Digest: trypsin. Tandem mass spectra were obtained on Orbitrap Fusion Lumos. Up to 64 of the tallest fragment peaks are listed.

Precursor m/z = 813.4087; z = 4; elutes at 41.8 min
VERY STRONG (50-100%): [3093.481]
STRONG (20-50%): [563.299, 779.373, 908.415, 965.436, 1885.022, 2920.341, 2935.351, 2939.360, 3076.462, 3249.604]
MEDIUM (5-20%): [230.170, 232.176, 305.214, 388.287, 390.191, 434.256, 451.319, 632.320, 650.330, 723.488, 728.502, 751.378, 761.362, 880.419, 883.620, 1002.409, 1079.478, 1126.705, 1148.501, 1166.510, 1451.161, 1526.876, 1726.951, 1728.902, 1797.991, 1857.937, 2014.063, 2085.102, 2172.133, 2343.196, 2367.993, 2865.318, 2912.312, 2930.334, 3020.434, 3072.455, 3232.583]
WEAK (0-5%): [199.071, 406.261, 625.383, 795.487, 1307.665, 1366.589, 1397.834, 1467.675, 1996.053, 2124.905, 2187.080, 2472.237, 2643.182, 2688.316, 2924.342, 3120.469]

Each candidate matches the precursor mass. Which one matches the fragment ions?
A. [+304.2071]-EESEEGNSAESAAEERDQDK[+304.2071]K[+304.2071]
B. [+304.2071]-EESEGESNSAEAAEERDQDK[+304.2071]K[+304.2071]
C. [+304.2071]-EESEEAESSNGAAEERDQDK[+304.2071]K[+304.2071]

It is A, [+304.2071]-EESEEGNSAESAAEERDQDK[+304.2071]K[+304.2071].

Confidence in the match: 99%
Explained peaks: {"whole tag": 305.214, "a1": 406.261, "b1": 434.256, "y1": 451.319, "b2": 563.299, "b3-18": 632.320, "b3": 650.330, "a4": 751.378, "b4-18": 761.362, "b4": 779.373, "a5": 880.419, "y2": 883.620, "b5": 908.415, "b6": 965.436, "b7": 1079.478, "y4": 1126.705, "b8-18": 1148.501, "b8": 1166.510, "b10": 1366.589, "y6": 1397.834, "y7": 1526.876, "y9": 1726.951, "y10": 1797.991, "y11": 1885.022, "y12-18": 1996.053, "y12": 2014.063, "y13": 2085.102, "b17": 2124.905, "y14": 2172.133, "y16": 2343.196, "b19": 2367.993, "y17": 2472.237, "y19": 2688.316}